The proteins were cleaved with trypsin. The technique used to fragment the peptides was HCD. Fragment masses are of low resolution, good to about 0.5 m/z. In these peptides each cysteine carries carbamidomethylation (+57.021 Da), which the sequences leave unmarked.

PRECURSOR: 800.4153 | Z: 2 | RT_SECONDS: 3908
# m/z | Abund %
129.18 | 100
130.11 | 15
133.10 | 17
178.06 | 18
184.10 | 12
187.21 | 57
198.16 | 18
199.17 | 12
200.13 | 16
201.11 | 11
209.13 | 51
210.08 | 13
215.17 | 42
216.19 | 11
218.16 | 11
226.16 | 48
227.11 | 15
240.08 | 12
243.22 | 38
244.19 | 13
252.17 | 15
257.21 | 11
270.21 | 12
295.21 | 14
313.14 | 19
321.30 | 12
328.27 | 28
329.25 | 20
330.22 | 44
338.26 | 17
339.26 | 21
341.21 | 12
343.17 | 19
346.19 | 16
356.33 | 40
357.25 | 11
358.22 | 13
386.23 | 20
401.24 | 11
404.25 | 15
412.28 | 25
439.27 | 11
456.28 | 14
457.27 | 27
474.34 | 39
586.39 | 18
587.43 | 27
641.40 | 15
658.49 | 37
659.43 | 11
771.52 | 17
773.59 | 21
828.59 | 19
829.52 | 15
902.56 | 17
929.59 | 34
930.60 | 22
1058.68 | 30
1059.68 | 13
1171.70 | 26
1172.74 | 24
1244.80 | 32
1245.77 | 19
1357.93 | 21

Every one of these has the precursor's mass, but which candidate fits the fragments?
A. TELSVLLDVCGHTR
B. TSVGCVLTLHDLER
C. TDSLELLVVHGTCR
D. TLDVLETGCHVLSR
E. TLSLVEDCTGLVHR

Candidate D, TLDVLETGCHVLSR. Matched fragment ions of the b and y series: 0 for A, 0 for B, 2 for C, 10 for D and 1 for E.

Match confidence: 90%
Also possible: NKLNDLEDALQQAK [5%]
Fragment ions for the first candidate:
| m/z | ion |
|---|---|
| 474.34 | y4 |
| 771.52 | y6 +CH |
| 828.59 | y7 +G |
| 929.59 | y8 +T |
| 1058.68 | y9 +E |
| 1171.70 | y10 +L |
| 586.39 | y10²⁺ |
| 215.17 | b2 +TL |
| 330.22 | b3 +D |
| 187.21 | a2 |
| 401.24 | a4 |
| 456.28 | y4-H2O or y8-H2O²⁺ |
| 930.60 | y8 iso1 |
| 1059.68 | y9 iso1 |
| 1172.74 | y10 iso1 |